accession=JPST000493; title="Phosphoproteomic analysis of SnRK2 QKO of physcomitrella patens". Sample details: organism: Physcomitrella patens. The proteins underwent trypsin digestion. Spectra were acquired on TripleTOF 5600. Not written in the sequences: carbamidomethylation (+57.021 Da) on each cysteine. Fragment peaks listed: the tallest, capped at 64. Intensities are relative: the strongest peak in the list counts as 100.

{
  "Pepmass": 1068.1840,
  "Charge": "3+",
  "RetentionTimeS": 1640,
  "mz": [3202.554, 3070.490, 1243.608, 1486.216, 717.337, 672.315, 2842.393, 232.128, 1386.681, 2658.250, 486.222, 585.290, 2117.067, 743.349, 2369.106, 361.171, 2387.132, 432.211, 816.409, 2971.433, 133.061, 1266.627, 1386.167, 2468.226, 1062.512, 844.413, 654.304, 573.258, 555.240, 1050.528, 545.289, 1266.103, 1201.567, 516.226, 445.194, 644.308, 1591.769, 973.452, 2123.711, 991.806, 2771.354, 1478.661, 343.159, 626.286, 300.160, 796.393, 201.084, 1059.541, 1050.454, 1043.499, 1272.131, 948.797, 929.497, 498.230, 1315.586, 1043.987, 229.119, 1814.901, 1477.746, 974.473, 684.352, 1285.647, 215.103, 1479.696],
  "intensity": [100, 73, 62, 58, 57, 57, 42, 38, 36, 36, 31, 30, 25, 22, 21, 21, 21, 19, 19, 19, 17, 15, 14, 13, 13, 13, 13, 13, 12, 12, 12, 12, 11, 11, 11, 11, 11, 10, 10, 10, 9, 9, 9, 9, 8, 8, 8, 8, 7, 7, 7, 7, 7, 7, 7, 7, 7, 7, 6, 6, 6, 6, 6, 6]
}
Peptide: SLEDAGVATEEVNYINAHATSTLVGDLAEVN
Reliability: 0.99
Modified residues: none
Molecular formula: C136H216N36O53
Explained intensity: 76%
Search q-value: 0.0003
Termini: one end was not made by the enzyme
Stretches of unproven order: S1-D4, E11-V12, N16-T20, S21-T22
Peak annotations: 3202.554 [precursor] | 3070.490 [b30] | 1243.608 [b24 2+] | 1486.216 [b29 2+] | 717.337 [y7] | 672.315 [b7] | 2842.393 [b28] | 232.128 [y2] | 2658.250 [b26] | 743.349 [b8] | 2369.106 [b23-H2O] | 361.171 [y3] | 2387.132 [b23] | 432.211 [y4] | 816.409 [y8] | 2971.433 [b29] | 133.061 [y1] | 1386.167 [b27 2+] | 2468.226 [b24-H2O] | 1062.512 [precursor-NH3 3+] | 844.413 [b9] | 654.304 [b7-H2O] | 573.258 [b6] | 555.240 [b6-H2O] | 545.289 [y5] | 1266.103 [y24 2+] | 1201.567 [b12] | 516.226 [b5] | 445.194 [b4] | 1591.769 [b15] | 973.452 [b10] | 2771.354 [b27] | 1478.661 [b14] | 343.159 [y3-H2O] | 1043.499 [b20 2+] | 1272.131 [b25 2+] | 929.497 [y9] | 1315.586 [b13] | 229.119 [int. EV] | 215.103 [y2-NH3]